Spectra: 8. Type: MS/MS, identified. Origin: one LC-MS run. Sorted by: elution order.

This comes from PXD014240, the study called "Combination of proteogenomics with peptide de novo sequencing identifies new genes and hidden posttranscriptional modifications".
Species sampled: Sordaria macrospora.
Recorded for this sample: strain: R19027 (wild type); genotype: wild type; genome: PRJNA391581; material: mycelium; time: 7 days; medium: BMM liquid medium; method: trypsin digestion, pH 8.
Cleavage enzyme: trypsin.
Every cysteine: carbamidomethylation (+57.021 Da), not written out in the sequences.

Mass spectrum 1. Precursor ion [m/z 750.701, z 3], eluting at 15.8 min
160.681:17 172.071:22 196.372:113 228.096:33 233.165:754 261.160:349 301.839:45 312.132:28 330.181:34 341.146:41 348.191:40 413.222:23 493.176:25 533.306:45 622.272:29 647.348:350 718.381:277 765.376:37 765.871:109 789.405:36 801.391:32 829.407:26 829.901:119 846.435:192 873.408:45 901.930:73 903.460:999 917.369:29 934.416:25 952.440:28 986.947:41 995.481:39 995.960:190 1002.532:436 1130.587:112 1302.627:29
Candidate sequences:
* FLSTGSGAGGGGGNGAVGGAAGGGGSGKK, 90%
Protein: Exocyst complex component Sec10 (SMACR_02777, A0A8S9A1X8)
Position in protein: 821-849
Species: Sordaria macrospora
Identified fragments: [(903.460, "y12"), (233.165, "a2"), (1002.532, "y13"), (647.348, "y8"), (261.160, "b2"), (718.381, "y9"), (846.435, "y11"), (1130.587, "y15"), (533.306, "y6"), (986.947, "y27-NH3²⁺"), (348.191, "b3"), (995.481, "y27²⁺"), (765.376, "y21²⁺"), (330.181, "b3-H2O"), (829.407, "y23²⁺"), (172.071, "internal GN")]

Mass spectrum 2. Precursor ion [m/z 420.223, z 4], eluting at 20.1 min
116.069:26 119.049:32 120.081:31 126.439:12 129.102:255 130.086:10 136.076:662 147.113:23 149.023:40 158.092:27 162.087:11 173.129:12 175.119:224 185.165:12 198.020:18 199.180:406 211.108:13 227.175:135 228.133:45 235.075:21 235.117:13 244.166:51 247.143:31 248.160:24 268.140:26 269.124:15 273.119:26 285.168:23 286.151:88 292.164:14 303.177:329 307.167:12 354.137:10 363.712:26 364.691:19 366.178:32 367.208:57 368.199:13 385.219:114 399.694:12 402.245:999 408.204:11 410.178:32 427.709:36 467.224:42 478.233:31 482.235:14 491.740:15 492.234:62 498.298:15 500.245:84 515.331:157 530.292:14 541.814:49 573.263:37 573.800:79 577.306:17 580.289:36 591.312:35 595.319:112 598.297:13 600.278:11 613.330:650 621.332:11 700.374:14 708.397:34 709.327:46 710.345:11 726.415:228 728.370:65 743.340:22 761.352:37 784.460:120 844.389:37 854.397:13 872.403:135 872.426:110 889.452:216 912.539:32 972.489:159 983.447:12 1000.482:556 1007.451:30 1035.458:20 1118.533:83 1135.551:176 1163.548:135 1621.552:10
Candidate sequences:
* KYEGIHSGQYLVQR, 99%
Protein: Fe2OG dioxygenase domain-containing protein (SMACR_02180, A0A8S8ZYS7)
Position in protein: 315-328
Species: Sordaria macrospora
Identified fragments: [(402.245, "y3"), (136.076, "immonium Y"), (1000.482, "b9"), (303.177, "y2"), (175.119, "y1"), (1135.551, "a10"), (972.489, "a9"), (515.331, "y4"), (1163.548, "b10"), (385.219, "y3-NH3"), (872.426, "b8"), (286.151, "y2-NH3"), (728.370, "b6"), (492.234, "b9-NH3²⁺"), (228.133, "internal VQ"), (427.709, "b8-H2O²⁺"), (591.312, "b5"), (410.178, "internal HSGQ"), (478.233, "b4"), (158.092, "y1-NH3"), (273.119, "internal SGQ"), (285.168, "y2-H2O"), (364.691, "b6²⁺"), (491.740, "b9-H2O²⁺"), (498.298, "y4-NH3"), (700.374, "a6"), (292.164, "b2"), (211.108, "b3²⁺"), (983.447, "b9-NH3"), (399.694, "b7-NH3²⁺"), (408.204, "b7²⁺")]

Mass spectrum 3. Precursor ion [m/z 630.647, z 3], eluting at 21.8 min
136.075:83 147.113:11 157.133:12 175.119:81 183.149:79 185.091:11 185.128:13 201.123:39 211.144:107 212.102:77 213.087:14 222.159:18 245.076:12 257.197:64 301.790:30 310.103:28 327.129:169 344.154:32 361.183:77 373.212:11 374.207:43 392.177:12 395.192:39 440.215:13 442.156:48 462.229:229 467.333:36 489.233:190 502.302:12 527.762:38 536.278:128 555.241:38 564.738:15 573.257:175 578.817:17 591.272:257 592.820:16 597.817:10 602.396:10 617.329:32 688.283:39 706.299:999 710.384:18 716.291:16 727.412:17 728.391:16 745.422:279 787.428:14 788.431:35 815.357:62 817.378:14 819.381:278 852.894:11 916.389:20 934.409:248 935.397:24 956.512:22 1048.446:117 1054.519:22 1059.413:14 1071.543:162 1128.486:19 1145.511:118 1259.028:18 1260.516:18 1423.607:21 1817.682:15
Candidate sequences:
* KKPLYDPNDIDETGER, 99%
Protein: SART-1 protein (SMACR_06216, A0A8S8ZSS8)
Position in protein: 202-217
Species: Sordaria macrospora
Identified fragments: [(706.299, "y6"), (745.422, "b6"), (819.381, "y7"), (591.272, "y5"), (934.409, "y8"), (462.229, "y4"), (489.233, "internal PLYD"), (573.257, "y10²⁺"), (327.129, "internal DPN"), (1071.543, "b9"), (536.278, "b9²⁺"), (1145.511, "y10"), (1048.446, "y9"), (211.144, "internal PL"), (136.075, "immonium Y"), (175.119, "y1"), (183.149, "internal PL-CO"), (212.102, "internal PN"), (361.183, "y3"), (257.197, "b2"), (442.156, "internal DPND"), (374.207, "internal PLY"), (688.283, "y6-H2O"), (527.762, "b9-NH3²⁺"), (555.241, "internal PNDID"), (467.333, "b4"), (344.154, "y3-NH3"), (956.512, "b8"), (1054.519, "b9-NH3"), (1423.607, "y12"), (916.389, "y8-H2O"), (1128.486, "y10-NH3"), (1260.516, "y11"), (727.412, "b6-H2O"), (728.391, "b6-NH3"), (592.820, "b10²⁺"), (564.738, "y10-NH3²⁺"), (213.087, "internal DP"), (817.378, "y14²⁺"), (440.215, "internal PNDI"), (502.302, "internal KPLY"), (245.076, "internal DE"), (185.091, "internal DP-CO"), (373.212, "b6²⁺")]

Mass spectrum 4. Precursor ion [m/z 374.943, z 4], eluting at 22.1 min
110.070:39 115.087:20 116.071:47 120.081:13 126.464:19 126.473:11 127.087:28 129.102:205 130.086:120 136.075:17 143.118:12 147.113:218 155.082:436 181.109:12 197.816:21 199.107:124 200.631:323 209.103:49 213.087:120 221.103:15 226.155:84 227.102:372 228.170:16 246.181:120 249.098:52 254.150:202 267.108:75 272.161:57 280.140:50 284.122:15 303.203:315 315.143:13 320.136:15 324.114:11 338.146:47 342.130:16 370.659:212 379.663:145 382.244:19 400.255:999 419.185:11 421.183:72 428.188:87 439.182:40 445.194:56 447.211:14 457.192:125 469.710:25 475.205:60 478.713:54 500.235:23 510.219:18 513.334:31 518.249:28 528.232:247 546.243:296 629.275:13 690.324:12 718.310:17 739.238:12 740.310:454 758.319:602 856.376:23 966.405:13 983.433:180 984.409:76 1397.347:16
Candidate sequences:
* EHAHAPDPEIPGVK, 99%
Protein: Tyrosine specific protein phosphatases domain-containing protein (SMACR_02700, A0A8S9A808)
Position in protein: 114-127
Species: Sordaria macrospora
Identified fragments: [(400.255, "y4"), (758.319, "b7"), (740.310, "b7-H2O"), (155.082, "internal PG"), (227.102, "internal PE"), (200.631, "y4²⁺"), (303.203, "y3"), (546.243, "b5"), (528.232, "b5-H2O"), (147.113, "y1"), (370.659, "b7-H2O²⁺"), (129.102, "y1-H2O"), (254.150, "internal PGV"), (379.663, "b7²⁺"), (457.192, "b4-H2O"), (199.107, "internal PE-CO"), (213.087, "internal PD"), (130.086, "y1-NH3"), (246.181, "y2"), (428.188, "b8²⁺"), (984.409, "b9"), (267.108, "b2"), (421.183, "internal HAPD"), (475.205, "b4"), (249.098, "b2-H2O"), (280.140, "internal AHA"), (209.103, "internal HA"), (338.146, "b3"), (439.182, "internal PDPE"), (110.070, "immonium H"), (513.334, "y5"), (518.249, "a5"), (127.087, "internal PG-CO"), (382.244, "y4-H2O"), (342.130, "internal DPE"), (228.170, "y2-H2O"), (284.122, "internal APD"), (320.136, "b3-H2O"), (447.211, "a4"), (966.405, "b9-H2O"), (181.109, "internal HA-CO"), (419.185, "b8-H2O²⁺")]

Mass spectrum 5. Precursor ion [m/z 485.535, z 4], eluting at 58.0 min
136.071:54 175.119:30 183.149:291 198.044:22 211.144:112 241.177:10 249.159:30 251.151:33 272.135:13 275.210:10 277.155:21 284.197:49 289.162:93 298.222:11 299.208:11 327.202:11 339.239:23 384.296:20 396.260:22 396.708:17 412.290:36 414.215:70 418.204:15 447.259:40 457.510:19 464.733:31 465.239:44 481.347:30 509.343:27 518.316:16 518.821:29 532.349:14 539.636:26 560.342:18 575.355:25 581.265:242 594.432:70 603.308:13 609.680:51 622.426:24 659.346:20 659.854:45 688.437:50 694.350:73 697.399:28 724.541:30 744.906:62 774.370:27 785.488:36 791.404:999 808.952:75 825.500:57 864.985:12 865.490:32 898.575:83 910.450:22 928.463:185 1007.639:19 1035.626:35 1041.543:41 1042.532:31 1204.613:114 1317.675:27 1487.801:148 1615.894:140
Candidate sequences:
* IPLKGIIYLHPIYENR, 99%
Protein: G domain-containing protein (SMACR_05289, A0A8S8ZJY5)
Position in protein: 45-60
Species: Sordaria macrospora
Identified fragments: [(791.404, "y6"), (183.149, "a2"), (581.265, "y4"), (928.463, "y7"), (1487.801, "y12"), (1615.894, "y13"), (1204.613, "y9"), (211.144, "b2"), (289.162, "y2"), (898.575, "b8"), (694.350, "y5"), (414.215, "internal YLH"), (594.432, "a6"), (284.197, "internal GII"), (1041.543, "y8"), (447.259, "internal GIIY"), (412.290, "internal LKGI"), (251.151, "internal LH"), (464.733, "y7²⁺"), (175.119, "y1"), (481.347, "a5"), (249.159, "internal IY-CO"), (509.343, "b5"), (774.370, "y6-NH3"), (1317.675, "y10"), (622.426, "b6"), (339.239, "internal PLK"), (910.450, "y7-H2O"), (396.260, "internal PLKG"), (277.155, "internal IY"), (659.346, "y10²⁺"), (418.204, "y3"), (272.135, "y2-NH3"), (864.985, "y14²⁺"), (299.208, "internal LKG")]

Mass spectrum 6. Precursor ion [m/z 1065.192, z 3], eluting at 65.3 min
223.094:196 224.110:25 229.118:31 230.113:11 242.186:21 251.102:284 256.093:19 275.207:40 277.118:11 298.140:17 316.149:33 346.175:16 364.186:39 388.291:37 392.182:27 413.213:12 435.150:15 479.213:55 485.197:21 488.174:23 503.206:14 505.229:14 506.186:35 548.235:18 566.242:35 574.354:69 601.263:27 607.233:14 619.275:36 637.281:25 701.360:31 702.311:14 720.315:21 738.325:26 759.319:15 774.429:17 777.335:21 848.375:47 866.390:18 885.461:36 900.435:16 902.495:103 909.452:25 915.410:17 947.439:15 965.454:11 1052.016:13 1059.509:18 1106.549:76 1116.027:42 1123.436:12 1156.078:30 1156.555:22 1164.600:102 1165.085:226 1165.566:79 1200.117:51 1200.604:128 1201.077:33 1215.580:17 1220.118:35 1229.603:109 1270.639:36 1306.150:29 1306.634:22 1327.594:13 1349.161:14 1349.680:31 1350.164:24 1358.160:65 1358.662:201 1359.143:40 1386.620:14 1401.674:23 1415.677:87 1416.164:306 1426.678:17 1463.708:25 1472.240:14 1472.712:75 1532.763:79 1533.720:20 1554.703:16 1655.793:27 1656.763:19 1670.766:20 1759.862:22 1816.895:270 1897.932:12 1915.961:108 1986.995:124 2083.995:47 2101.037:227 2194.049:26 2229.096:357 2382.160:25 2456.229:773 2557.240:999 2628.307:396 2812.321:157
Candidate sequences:
* SYIDSATGAVQNAVGNIMGNRGDQAEGELKK, 99%
Protein: CsbD-like domain-containing protein (SMACR_07519, A0A8S8ZYG0)
Position in protein: 11-41
Species: Sordaria macrospora
Identified fragments: [(2557.240, "y25"), (2456.229, "y24"), (2628.307, "y26"), (2229.096, "y21"), (251.102, "b2"), (1816.895, "y17"), (2101.037, "y20"), (1358.662, "y27²⁺ iso1"), (2812.321, "y28-H2O"), (1986.995, "y19"), (1915.961, "y18"), (902.495, "y8"), (1164.600, "y22²⁺"), (1415.677, "y28²⁺"), (1532.763, "y14"), (1106.549, "y21-NH3²⁺"), (574.354, "y5"), (1358.160, "y27²⁺"), (479.213, "b4"), (1200.117, "y23²⁺"), (2083.995, "y20-NH3"), (848.375, "b9-H2O"), (275.207, "y2"), (364.186, "b3"), (388.291, "y3"), (1270.639, "y25-NH3²⁺"), (619.275, "b6-H2O"), (885.461, "y8-NH3"), (566.242, "b5"), (1220.118, "y24-NH3²⁺"), (316.149, "internal IDS"), (229.118, "internal ID"), (701.360, "y13²⁺"), (1156.078, "y22-NH3²⁺"), (1306.150, "y26-NH3²⁺"), (392.182, "internal YID"), (738.325, "b7"), (637.281, "b6"), (1463.708, "y29-NH3²⁺"), (2382.160, "y23-NH3"), (1759.862, "y16"), (777.335, "b8-H2O"), (242.186, "internal LK"), (720.315, "b7-H2O"), (548.235, "b5-H2O"), (1059.509, "precursor-NH3³⁺"), (866.390, "b9"), (774.429, "y7"), (298.140, "internal IDS-H2O"), (346.175, "b3-H2O"), (900.435, "y17-NH3²⁺"), (947.439, "b10-H2O"), (1472.240, "y29²⁺"), (1349.161, "y27-H2O²⁺"), (413.213, "internal AVQN"), (1897.932, "y18-H2O"), (965.454, "b10"), (230.113, "internal ATG")]

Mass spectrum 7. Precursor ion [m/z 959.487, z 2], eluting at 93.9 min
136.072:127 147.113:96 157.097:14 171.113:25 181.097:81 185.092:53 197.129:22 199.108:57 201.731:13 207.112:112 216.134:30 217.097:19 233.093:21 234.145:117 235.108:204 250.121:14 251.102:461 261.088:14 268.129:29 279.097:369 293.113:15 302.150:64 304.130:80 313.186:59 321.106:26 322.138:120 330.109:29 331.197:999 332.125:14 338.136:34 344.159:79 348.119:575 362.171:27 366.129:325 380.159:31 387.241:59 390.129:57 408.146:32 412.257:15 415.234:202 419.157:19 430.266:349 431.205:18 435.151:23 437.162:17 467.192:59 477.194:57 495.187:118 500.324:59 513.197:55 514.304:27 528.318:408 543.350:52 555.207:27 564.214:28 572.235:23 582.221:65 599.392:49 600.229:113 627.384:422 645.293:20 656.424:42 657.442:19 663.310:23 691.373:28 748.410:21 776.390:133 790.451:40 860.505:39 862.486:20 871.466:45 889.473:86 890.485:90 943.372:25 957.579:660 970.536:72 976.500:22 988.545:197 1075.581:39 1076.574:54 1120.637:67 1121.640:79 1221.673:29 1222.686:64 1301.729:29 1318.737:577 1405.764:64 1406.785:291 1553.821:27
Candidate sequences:
* DYSFSPTYPGFLIVPSK, 99%
Protein: Myotubularin phosphatase domain-containing protein (SMACR_01920, A0A8S8ZGL7)
Position in protein: 171-187
Species: Sordaria macrospora
Identified fragments: [(331.197, "y3"), (957.579, "y9"), (1318.737, "y12"), (348.119, "b3-H2O"), (251.102, "a2"), (627.384, "internal PGFLIV"), (528.318, "internal PGFLI"), (279.097, "b2"), (430.266, "y4"), (366.129, "b3"), (235.108, "internal SF"), (415.234, "internal PGFL"), (322.138, "internal SFS"), (495.187, "b4-H2O"), (234.145, "y2"), (600.229, "b5"), (207.112, "internal SF-CO"), (147.113, "y1"), (181.097, "internal PT-H2O"), (304.130, "internal SFS-H2O"), (1121.640, "y10 iso1"), (344.159, "internal PTY-H2O"), (1120.637, "y10"), (582.221, "b5-H2O"), (302.150, "internal PGF"), (1405.764, "y13"), (313.186, "y3-H2O"), (199.108, "internal PT"), (513.197, "b4"), (185.092, "internal SP"), (543.350, "y5"), (338.136, "a3"), (216.134, "y2-H2O"), (362.171, "internal PTY"), (171.113, "internal PT-CO"), (572.235, "a5"), (663.310, "internal PTYPGF"), (197.129, "internal VP"), (217.097, "internal SF-H2O"), (412.257, "y4-H2O"), (157.097, "internal SP-CO"), (261.088, "b2-H2O")]

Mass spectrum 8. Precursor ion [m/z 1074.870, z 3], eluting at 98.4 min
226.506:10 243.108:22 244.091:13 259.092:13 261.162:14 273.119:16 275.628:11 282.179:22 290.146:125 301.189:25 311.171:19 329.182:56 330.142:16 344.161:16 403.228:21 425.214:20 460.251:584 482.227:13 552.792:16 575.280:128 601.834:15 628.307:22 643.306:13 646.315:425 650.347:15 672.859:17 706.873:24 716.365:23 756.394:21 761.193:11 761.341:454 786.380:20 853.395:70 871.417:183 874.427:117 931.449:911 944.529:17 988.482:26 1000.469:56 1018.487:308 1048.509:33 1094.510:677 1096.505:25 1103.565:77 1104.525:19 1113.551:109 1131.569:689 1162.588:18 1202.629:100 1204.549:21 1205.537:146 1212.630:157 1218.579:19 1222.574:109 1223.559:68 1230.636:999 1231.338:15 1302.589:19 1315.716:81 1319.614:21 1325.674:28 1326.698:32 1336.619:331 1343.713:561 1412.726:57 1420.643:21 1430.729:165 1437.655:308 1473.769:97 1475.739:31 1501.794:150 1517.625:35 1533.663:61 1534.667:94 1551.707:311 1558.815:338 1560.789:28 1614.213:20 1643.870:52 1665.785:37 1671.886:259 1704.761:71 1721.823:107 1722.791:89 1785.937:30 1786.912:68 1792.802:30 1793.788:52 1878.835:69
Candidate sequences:
* EELDRLDFLVLSAGINTNQYGLDADGIDR, 99%
Protein: Uncharacterized protein (SMACR_03183, A0A8S8ZYU0)
Position in protein: 98-126
Species: Sordaria macrospora
Identified fragments: [(1230.636, "b10"), (931.449, "y9"), (1131.569, "b9"), (1094.510, "y10"), (460.251, "y4"), (1343.713, "b11"), (761.341, "y7"), (646.315, "y6"), (1558.815, "b14"), (1336.619, "y12"), (1551.707, "y14"), (1437.655, "y13"), (1018.487, "b8"), (1671.886, "b15"), (871.417, "b7"), (1212.630, "b10-H2O"), (1501.794, "b13"), (1205.537, "y11-NH3"), (575.280, "y5"), (290.146, "y2"), (874.427, "y8"), (1113.551, "b9-H2O"), (1222.574, "y11"), (1721.823, "y16"), (1473.769, "y27-H2O²⁺"), (1534.667, "y14-NH3"), (1704.761, "y16-NH3"), (853.395, "b7-H2O"), (1412.726, "b12-H2O"), (329.182, "internal INT"), (1000.469, "b8-H2O"), (1326.698, "b11-NH3"), (1785.937, "b16"), (988.482, "y19-NH3²⁺"), (706.873, "b12-H2O²⁺"), (628.307, "y6-H2O"), (243.108, "internal NQ"), (403.228, "y3"), (756.394, "b6"), (1420.643, "y13-NH3"), (1204.549, "y11-H2O"), (311.171, "internal INT-H2O"), (330.142, "internal NTN"), (273.119, "y2-NH3"), (261.162, "internal FL"), (259.092, "b2"), (643.306, "b5"), (244.091, "internal ADG")]